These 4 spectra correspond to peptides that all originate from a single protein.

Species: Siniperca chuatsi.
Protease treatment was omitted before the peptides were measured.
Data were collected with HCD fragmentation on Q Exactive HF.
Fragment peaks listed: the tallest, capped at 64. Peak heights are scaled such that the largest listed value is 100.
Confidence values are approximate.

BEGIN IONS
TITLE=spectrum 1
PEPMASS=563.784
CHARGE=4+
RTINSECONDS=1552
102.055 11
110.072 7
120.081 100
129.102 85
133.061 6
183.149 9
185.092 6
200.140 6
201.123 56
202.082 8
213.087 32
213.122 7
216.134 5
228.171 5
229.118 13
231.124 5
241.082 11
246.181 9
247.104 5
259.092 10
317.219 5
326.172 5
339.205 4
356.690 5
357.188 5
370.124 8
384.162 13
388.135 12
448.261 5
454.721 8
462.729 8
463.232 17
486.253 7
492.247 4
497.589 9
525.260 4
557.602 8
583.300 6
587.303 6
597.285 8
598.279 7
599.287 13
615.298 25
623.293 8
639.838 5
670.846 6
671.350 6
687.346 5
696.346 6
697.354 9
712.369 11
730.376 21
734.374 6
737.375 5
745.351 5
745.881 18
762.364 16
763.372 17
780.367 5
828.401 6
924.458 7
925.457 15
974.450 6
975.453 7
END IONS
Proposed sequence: KVEEEFPDLSKHNNHMAKV, 99%
Peak assignments: Imm-E = 102.06, Imm-H = 110.07, Imm-F = 120.08, b(2) = 228.17, y(2) = 246.18, y(3) = 317.22, int PDL = 326.17, b(3)-H2O = 339.21, int EEE-H2O = 370.12, int EEE = 388.14, y(4) = 448.26, b(4) = 486.25, y(13)³⁺ = 497.59, y(10)²⁺ = 583.30, a(5) = 587.30, b(5)-H2O = 597.29, b(5)-NH3 = 598.28, b(5) = 615.30, y(11)²⁺ = 639.84, y(12)²⁺ = 697.35, a(6) = 734.37, y(13)-NH3²⁺ = 737.38, y(13)²⁺ = 745.88, b(6) = 762.36, b(8) = 974.45, b(8) isotope = 975.45

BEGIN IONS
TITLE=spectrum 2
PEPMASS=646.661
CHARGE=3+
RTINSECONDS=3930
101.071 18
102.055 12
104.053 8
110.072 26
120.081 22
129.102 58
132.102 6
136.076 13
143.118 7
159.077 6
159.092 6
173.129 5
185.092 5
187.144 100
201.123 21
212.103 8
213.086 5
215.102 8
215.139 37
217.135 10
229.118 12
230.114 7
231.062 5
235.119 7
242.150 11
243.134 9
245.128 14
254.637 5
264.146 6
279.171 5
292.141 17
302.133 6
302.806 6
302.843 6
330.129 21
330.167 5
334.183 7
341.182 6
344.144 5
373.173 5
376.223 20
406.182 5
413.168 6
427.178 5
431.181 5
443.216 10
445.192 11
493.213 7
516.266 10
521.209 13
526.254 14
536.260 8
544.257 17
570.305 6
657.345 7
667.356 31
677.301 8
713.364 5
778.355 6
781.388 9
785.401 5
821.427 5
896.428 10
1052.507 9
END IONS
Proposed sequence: TLDDVIQTGVDNPGHPFI, 99%
Peak assignments: Imm-Q = 101.07, Imm-H = 110.07, Imm-F = 120.08, y(1) = 132.10, int TG = 159.08, a(2) = 187.14, int LD-CO = 201.12, int NP = 212.10, int DV = 215.10, b(2) = 215.14, int PF-CO = 217.14, int LD = 229.12, int QT = 230.11, int DD = 231.06, int HP = 235.12, int IQ = 242.15, int PF = 245.13, y(2) = 279.17, int PGH = 292.14, int DDV = 330.13, b(3) = 330.17, y(6)²⁺ = 334.18, int LDD = 344.14, int TGVD = 373.17, y(3) = 376.22, int NPGH = 406.18, b(4)-H2O = 427.18, int LDDV = 443.22, b(4) = 445.19, a(5) = 516.27, b(5)-H2O = 526.25, int PGHPF = 536.26, b(5) = 544.26, y(5) = 570.31, b(6) = 657.35, y(6) = 667.36, y(7) = 781.39, b(7) = 785.40, y(8) = 896.43, y(10) = 1052.51

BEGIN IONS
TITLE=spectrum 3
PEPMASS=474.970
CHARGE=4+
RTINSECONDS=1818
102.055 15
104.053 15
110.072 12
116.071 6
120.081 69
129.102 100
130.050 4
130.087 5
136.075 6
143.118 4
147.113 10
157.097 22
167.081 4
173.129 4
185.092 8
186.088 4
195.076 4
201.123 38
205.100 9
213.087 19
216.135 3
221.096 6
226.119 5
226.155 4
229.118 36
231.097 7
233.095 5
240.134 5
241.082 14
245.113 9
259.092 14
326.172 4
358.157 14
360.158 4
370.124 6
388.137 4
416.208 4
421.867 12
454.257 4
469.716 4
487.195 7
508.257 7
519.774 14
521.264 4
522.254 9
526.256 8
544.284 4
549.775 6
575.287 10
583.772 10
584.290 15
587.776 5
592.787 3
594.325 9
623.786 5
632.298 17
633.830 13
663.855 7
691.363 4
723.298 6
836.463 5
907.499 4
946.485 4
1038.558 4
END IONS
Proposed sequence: VEEEFPDLSKHNNHMA, 99%
Peak assignments: Imm-E = 102.06, Imm-M = 104.05, Imm-H = 110.07, Imm-F = 120.08, a(2) = 201.12, y(2) = 221.10, b(2) = 229.12, int PDL = 326.17, b(3) = 358.16, int FPD = 360.16, int EEE-H2O = 370.12, int EEE = 388.14, y(11)³⁺ = 421.87, y(8)²⁺ = 469.72, y(9)²⁺ = 526.26, y(10)²⁺ = 583.77, y(11)-NH3²⁺ = 623.79, y(11)²⁺ = 632.30, y(6) = 723.30

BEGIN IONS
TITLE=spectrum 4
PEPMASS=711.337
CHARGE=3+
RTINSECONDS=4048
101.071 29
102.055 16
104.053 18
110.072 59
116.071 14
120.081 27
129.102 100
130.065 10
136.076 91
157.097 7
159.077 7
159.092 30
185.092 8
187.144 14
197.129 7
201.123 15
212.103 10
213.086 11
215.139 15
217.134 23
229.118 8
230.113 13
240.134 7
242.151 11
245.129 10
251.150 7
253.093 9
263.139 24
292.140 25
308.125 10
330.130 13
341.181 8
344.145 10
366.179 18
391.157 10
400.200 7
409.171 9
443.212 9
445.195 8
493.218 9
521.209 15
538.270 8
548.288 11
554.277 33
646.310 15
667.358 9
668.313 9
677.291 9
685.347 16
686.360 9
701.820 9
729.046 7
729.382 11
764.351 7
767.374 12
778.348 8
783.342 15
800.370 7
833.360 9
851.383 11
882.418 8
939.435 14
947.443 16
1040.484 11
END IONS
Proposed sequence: SGYTLDDVIQTGVDNPGHPF, 99%
Peak assignments: Imm-Q = 101.07, Imm-H = 110.07, Imm-F = 120.08, Imm-Y = 136.08, y(2)-H2O = 245.13, y(2) = 263.14, int PGH = 292.14, b(3) = 308.13, int DDV = 330.13, int LDD = 344.15, b(4)-H2O = 391.16, y(3) = 400.20, b(4) = 409.17, int TLDD = 445.20, y(5) = 554.28, y(6) = 668.31, y(7) = 783.34, b(8)-H2O = 833.36, b(8) = 851.38, y(8) = 882.42, y(9) = 939.44, y(10) = 1040.48

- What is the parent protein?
  creatine kinase (C7ASM1).

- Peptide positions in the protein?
  KVEEEFPDLSKHNNHMAKV (15-33), VEEEFPDLSKHNNHMA (16-31), SGYTLDDVIQTGVDNPGHPF (49-68), TLDDVIQTGVDNPGHPFI (52-69).

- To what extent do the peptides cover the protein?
  Coverage by residue: 40 of 381 (10%).